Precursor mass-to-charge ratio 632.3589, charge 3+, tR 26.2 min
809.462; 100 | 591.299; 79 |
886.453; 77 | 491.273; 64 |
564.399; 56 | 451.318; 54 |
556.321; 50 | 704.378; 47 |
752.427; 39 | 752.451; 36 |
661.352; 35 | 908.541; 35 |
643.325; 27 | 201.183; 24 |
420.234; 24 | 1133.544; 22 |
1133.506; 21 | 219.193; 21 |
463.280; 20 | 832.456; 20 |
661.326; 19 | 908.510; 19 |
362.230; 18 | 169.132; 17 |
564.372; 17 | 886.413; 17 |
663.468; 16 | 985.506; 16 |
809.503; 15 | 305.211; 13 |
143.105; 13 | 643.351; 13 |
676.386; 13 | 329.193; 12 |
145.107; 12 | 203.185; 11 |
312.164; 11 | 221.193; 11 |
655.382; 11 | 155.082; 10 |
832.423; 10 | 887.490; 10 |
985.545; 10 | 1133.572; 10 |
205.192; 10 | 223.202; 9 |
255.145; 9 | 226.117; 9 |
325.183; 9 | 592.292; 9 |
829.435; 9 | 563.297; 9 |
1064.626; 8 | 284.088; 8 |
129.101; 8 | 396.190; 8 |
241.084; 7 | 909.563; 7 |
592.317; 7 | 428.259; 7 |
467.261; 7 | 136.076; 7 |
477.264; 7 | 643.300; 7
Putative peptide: (+304.21)-DGNIQEGDVVLK(+304.21) [0.99]
PTMs: an iTRAQ 8-plex tag on the N-terminus and an iTRAQ 8-plex tag on K12; Molecular formula: C68[13C]14H139N21[15N]2O27; Calculated monoisotopic mass: 1894.0621 Da; Error: -3.8 ppm; Bonds covered: 9 of 11; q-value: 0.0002
Peak identities:
451.318: y_1
564.399: y_2
663.468: y_3
420.234: b_1
477.264: b_2
591.299: b_3
704.378: b_4
832.456: b_5
1133.544: b_8
676.386: a_4
305.211: intact tag

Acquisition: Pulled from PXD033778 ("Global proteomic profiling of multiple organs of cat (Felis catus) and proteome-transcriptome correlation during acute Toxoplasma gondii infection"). Species: Felis catus. The enzyme used for digestion was trypsin. Instrument | TripleTOF 5600.